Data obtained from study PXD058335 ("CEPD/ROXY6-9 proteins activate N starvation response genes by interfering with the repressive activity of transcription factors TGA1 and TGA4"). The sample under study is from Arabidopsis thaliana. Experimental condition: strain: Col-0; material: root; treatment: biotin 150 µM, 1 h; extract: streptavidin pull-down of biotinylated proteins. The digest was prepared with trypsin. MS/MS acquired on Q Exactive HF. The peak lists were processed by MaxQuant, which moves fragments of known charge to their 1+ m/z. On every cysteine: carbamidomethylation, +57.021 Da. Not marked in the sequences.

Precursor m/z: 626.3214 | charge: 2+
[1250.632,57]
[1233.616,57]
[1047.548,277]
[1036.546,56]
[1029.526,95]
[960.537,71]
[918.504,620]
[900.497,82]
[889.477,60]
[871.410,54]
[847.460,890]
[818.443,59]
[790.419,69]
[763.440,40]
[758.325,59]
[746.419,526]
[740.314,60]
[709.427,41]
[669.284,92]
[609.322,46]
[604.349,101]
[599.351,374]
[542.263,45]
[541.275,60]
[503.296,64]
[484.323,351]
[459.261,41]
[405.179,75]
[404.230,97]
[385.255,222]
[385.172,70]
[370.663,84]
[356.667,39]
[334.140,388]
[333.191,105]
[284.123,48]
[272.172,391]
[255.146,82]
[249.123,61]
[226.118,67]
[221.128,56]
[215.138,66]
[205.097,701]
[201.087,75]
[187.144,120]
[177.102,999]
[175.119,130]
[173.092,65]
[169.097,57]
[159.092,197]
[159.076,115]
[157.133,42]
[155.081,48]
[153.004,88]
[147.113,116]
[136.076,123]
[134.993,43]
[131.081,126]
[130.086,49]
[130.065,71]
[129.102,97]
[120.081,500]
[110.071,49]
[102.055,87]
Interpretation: GFEATFDVLPR
Match confidence: 99%
Runners-up: n/a
Monoisotopic mass: 1250.6295 Da; Precursor mass error: -1.0 ppm; Backbone bonds with an ion: 9 of 10; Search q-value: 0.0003; Residues whose order the peaks leave open: G1-F2
Fragment matches:
[1250.632,57] "none"
[1233.616,57] "none"
[1047.548,277] "y9"
[1036.546,56] "none"
[1029.526,95] "none"
[960.537,71] "none"
[918.504,620] "y8"
[900.497,82] "y8-H2O"
[889.477,60] "none"
[871.410,54] "none"
[847.460,890] "y7"
[818.443,59] "none"
[790.419,69] "none"
[763.440,40] "none"
[758.325,59] "none"
[746.419,526] "y6"
[740.314,60] "none"
[709.427,41] "none"
[669.284,92] "none"
[609.322,46] "none"
[604.349,101] "none"
[599.351,374] "y5"
[542.263,45] "none"
[541.275,60] "none"
[503.296,64] "none"
[484.323,351] "y4"
[459.261,41] "none"
[405.179,75] "b4"
[404.230,97] "none"
[385.255,222] "y3"
[385.172,70] "none"
[370.663,84] "none"
[356.667,39] "none"
[334.140,388] "b3"
[333.191,105] "none"
[284.123,48] "none"
[272.172,391] "y2"
[255.146,82] "y2-NH3"
[249.123,61] "int TF"
[226.118,67] "none"
[221.128,56] "int TF-CO"
[215.138,66] "none"
[205.097,701] "b2"
[201.087,75] "int EA"
[187.144,120] "none"
[177.102,999] "a2"
[175.119,130] "y1"
[173.092,65] "int AT"
[169.097,57] "none"
[159.092,197] "none"
[159.076,115] "none"
[157.133,42] "none"
[155.081,48] "int AT-H2O"
[153.004,88] "none"
[147.113,116] "none"
[136.076,123] "none"
[134.993,43] "none"
[131.081,126] "none"
[130.086,49] "none"
[130.065,71] "none"
[129.102,97] "none"
[120.081,500] "imm(F)"
[110.071,49] "none"
[102.055,87] "imm(E)"